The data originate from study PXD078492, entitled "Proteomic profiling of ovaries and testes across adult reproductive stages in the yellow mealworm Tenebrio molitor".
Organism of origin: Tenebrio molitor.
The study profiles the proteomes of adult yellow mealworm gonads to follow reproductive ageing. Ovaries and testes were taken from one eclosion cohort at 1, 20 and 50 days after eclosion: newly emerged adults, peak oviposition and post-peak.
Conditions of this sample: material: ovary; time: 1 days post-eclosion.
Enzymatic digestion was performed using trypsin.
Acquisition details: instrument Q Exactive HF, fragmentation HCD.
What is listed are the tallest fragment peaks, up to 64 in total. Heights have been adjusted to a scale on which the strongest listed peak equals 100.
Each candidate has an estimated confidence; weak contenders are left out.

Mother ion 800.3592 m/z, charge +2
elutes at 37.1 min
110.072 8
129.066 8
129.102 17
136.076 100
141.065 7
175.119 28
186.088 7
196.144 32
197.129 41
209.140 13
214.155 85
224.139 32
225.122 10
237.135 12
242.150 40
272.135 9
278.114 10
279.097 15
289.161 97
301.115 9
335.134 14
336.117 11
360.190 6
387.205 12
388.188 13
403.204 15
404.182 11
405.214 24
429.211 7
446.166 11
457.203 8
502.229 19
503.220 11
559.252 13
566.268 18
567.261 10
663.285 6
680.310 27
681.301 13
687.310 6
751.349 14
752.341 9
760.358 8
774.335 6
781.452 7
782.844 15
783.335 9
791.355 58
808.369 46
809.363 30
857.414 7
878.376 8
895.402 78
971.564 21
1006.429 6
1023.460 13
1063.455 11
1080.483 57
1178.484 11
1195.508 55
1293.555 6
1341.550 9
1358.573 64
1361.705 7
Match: QLYN(+0.98)GQSGANYNNR
Certainty: high
Modifications: deamidation on N4
Elemental formula: C66H98N22O25
Calculated mass: 1598.7073 Da
Share of listed intensity explained: 76%
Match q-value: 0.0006
Measured neutral mass: 1598.704 Da
Marked peaks: 129.066 internal GA; 136.076 immonium Y; 175.119 y1; 186.088 internal GQ; 214.155 a2; 224.139 b2-H2O; 225.122 b2-NH3; 242.150 b2; 272.135 y2-NH3; 278.114 internal NY; 279.097 internal YN(+0.98); 289.161 y2; 301.115 internal N(+0.98)GQ; 336.117 internal YN(+0.98)G; 387.205 b3-H2O; 388.188 b3-NH3; 403.204 y3; 405.214 b3; 502.229 b4-H2O; 559.252 b5-H2O; 566.268 y4; 663.285 y5-NH3; 680.310 y5; 687.310 b6-H2O; 751.349 y6; 774.335 b7-H2O; 791.355 prec-H2O²⁺; 808.369 y7; 878.376 y8-NH3; 895.402 y8; 1006.429 y9-NH3; 1023.460 y9; 1063.455 y10-NH3; 1080.483 y10; 1178.484 y11-NH3; 1195.508 y11; 1293.555 b12-H2O; 1341.550 y12-NH3; 1358.573 y12